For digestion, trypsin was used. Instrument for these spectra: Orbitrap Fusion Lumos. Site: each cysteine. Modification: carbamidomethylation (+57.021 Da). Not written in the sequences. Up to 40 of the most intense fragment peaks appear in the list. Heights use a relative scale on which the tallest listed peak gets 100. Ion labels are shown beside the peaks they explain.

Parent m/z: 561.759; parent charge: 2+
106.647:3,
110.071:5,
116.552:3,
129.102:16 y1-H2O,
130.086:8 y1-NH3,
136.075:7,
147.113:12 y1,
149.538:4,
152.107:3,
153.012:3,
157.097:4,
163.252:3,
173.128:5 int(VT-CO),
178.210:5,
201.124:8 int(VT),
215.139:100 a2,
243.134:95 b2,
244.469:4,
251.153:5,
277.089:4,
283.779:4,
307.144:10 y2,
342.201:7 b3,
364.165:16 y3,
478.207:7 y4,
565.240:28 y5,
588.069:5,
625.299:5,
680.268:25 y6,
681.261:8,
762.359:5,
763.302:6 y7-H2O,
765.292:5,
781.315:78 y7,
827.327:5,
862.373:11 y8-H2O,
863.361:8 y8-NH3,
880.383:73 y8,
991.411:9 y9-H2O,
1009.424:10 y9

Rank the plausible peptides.
1) LEVTDSNGCK - 99%

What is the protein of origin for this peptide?
Two component regulator three Y domain protein (Fjoh_0602, A5FMD2), residues 1336 to 1345.

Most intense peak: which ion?
mz=215.139; ion=a2; description=the first 2 residues (LE), charge 1+, minus CO